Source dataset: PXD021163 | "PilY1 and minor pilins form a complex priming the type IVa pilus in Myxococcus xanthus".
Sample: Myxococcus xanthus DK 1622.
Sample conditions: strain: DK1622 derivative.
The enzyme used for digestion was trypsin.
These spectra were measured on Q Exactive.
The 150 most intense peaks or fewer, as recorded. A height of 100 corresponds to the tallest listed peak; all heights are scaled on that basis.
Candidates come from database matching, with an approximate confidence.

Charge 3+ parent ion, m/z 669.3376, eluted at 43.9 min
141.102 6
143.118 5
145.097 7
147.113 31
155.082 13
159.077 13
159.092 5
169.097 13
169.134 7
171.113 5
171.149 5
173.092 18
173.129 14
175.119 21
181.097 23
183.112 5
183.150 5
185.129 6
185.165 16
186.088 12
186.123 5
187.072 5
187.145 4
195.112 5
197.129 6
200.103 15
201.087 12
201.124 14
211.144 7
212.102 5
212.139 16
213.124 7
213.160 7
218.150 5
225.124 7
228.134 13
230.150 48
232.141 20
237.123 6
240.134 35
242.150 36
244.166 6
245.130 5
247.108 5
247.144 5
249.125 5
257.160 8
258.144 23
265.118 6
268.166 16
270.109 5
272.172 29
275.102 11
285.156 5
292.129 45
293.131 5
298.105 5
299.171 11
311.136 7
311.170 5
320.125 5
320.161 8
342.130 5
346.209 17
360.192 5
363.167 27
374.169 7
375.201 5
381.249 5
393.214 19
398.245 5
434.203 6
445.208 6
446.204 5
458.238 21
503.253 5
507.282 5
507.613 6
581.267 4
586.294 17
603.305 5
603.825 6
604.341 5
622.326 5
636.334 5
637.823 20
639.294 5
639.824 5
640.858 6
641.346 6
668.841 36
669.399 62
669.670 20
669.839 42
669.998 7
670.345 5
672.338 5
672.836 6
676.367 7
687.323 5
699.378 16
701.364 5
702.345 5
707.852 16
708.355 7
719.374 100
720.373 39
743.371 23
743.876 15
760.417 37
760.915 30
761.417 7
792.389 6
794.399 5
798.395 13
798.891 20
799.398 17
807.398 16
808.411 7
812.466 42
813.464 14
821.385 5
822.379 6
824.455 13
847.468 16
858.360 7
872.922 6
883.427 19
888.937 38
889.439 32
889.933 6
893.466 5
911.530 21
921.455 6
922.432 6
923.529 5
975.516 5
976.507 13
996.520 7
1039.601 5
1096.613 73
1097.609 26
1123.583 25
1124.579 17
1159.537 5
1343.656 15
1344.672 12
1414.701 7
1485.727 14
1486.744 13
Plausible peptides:
1. TKYQAAGYFEKPFEAQK, probability 99%
Mods: none
Monoisotopic mass: 2004.9945 Da
Source protein: Response regulator (MXAN_6627, Q1CXX8)
Taxon: Myxococcus xanthus
Observed mass: 2004.991 Da
Annotation: y(6) (719.374) | b(2) (230.150) | AGY internal (292.129) | y(6) iso1 (720.373) | y(15)^2 (888.937) | y(15)^2 iso1 (889.439) | y(1) (147.113) | YQA internal (363.167) | y(9) (1123.583) | y(13)^2 (743.371) | y(2)-17 (258.144) | y(14)-17^2 (798.891) | b(3) (393.214) | b(8) (883.427) | y(9) iso1 (1124.579) | y(3) (346.209) | y(14)-17^2 iso1 (799.398) | b(2)-18 (212.139) | y(14)^2 (807.398) | y(7) (847.468) | y(12)^2 (707.852) | y(11) (1343.656) | y(13)^2 iso1 (743.876) | AAG internal (200.103) | y(13) (1485.727) | y(14)-18^2 (798.395) | y(8) (976.507) | y(2)-18 (257.160) | y(12)^2 iso1 (708.355) | PFE internal (374.169) | b(2)-17 (213.124) | y(12) (1414.701) | y(15)^2 iso2 (889.933) | PFEA internal (445.208) | y(11)^2 iso1 (672.836) | YQAA internal (434.203) | b(16)-18^2 (921.455) | b(14)-17^2 (822.379) | y(6)^2 (360.192) | b(4)-18 (503.253) | b(3)-18 (375.201) | y(11)^2 (672.338) | y(6)-18 (701.364) | y(5) (622.326) | b(7)-18 (702.345) | b(10) (1159.537) | AGY internal iso1 (293.131)
Probable second peptide in the scan: LQGQVLLQGEPR [z=2] - y(1) (175.119) | b(2) (242.150) | y(2) (272.172) | b(3) (299.171) | y(4) (458.238) | y(5) (586.294) | y(6) (699.378) | y(7) (812.466) | y(8) (911.530) | y(10) (1096.613)